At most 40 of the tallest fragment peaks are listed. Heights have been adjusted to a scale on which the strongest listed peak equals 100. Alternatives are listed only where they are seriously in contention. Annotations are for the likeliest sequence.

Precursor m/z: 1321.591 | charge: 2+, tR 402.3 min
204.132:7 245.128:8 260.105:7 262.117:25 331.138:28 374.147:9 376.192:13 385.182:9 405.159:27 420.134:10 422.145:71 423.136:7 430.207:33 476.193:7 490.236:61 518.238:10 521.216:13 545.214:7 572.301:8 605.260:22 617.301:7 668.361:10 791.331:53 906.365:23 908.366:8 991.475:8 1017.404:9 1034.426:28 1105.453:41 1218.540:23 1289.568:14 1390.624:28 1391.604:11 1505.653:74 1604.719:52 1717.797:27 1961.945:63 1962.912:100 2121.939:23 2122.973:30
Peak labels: int(PF) 245.128, int(C[Carbamidomethyl]V) 260.105, b2 262.117, int(NC[Carbamidomethyl]V) 374.147, y3 376.192, int(C[Carbamidomethyl]PF) 405.159, int(C[Carbamidomethyl]VC[Carbamidomethyl]) 420.134, b3 422.145, y4 490.236, int(C[Carbamidomethyl]PFL) 518.238, b4 521.216, int(PFLVD) 572.301, y5 605.260, y6 791.331, y7 906.365, y8-NH3 1017.404, y8 1034.426, y9 1105.453, y10 1218.540, y11 1289.568, y12 1390.624, y13 1505.653, y14 1604.719, y15 1717.797, y17 1961.945, y18 2121.939
Assignment: FNC[Carbamidomethyl]VC[Carbamidomethyl]PFLVDTALAQDWDNSNR (confidence 99%)
PTMs: carbamidomethylation on C3 and carbamidomethylation on C5; Chemical formula: C114H168N32O37S2; Calculated mass: 2641.1690 Da; Backbone bonds with an ion: 17 of 21; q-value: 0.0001; Neutral mass: 2641.167 Da; Stretches of unproven order: F1-N2, P6-F7, S20-R22

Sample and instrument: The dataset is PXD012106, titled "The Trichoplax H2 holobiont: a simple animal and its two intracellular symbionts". The sample comes from Trichoplax sp. H2. Conditions of this sample: material: whole animals. Proteins were cut into peptides with trypsin. Run on Q Exactive, fragmented with HCD.